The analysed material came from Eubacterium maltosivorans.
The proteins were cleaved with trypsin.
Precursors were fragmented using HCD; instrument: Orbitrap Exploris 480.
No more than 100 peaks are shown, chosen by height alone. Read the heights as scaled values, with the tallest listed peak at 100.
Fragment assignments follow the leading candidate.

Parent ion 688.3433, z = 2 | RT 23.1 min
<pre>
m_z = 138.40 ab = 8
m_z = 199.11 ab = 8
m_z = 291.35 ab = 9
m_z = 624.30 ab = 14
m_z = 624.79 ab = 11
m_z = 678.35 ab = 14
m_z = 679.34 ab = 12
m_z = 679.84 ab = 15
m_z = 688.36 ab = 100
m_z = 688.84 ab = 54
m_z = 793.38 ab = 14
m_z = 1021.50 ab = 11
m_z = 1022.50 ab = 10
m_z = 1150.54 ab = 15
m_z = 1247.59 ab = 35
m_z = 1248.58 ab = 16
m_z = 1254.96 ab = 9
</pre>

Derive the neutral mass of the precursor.
Subtract 1.00728 from the m/z and multiply the result by 2: 1374.672 Da.

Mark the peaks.
678.35 (y5) | 793.38 (y6) | 1021.50 (y8) | 1150.54 (y9) | 1247.59 (y10) | 624.30 (y10(2+)) | 679.34 (p-18(2+)) | 679.84 (p-17(2+)) | 1022.50 (y8+i) | 1248.58 (y10+i)

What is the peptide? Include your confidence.
KPEDIDFLNER (0.99)

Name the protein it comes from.
Carbon monoxide dehydrogenase (CPZ25_018710, A0A4P9CC58), residues 199 to 209.

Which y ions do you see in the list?
y5, y6, y8, y9 and y10.

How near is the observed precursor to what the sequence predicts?
A theoretical m/z of 688.3462 puts the error at -4.3 ppm.

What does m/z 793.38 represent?
Identity of m/z 793.38: y6 - the last 6 residues (DFLNER), charge 1+.